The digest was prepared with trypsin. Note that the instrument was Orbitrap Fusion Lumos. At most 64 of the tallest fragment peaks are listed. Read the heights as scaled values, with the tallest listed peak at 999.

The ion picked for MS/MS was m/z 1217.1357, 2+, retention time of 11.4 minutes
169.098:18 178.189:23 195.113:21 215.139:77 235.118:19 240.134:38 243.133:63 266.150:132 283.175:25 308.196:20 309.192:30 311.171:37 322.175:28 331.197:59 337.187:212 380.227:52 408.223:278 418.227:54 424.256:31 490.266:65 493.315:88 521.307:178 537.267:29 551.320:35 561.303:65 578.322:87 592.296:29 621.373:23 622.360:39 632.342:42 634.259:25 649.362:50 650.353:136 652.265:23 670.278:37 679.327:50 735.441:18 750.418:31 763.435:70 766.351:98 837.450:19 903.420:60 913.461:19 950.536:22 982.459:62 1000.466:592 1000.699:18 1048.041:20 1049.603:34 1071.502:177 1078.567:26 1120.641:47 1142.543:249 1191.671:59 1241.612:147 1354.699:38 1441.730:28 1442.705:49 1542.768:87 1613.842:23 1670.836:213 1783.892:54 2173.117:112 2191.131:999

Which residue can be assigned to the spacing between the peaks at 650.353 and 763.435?
The separation is 113.082, consistent with leucine or isoleucine (L/I) at residue mass 113.084.

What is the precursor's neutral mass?
It is 2432.257 Da, since (m/z − 1.00728) × 2 gives that value.

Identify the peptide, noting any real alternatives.
ELPPAAAIGATSLVAAPHSSSSSPSK - 0.99

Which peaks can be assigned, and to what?
169.10 int. PA, 195.11 int. PP, 215.14 a2, 235.12 int. PH, 240.13 int. PAA, 243.13 b2, 266.15 int. PPA, 308.20 int. LPP, 311.17 int. PAAA, 322.18 b3-H2O, 331.20 y3, 337.19 int. PPAA, 408.22 int. PPAAA, 418.23 y4, 424.26 int. PAAAI, 490.27 b5-H2O, 521.31 int. PPAAAI, 561.30 b6-H2O, 592.30 y6, 622.36 a7, 632.34 b7-H2O, 650.35 b7, 679.33 y7, 735.44 a8, 763.44 b8, 766.35 y8, 903.42 y9, 982.46 y10-H2O, 1000.47 y10, 1071.50 y11, 1142.54 y12, 1241.61 y13, 1354.70 y14, 1441.73 y15, 1542.77 y16, 1613.84 y17, 1670.84 y18, 1783.89 y19, 2173.12 y24-H2O, 2191.13 y24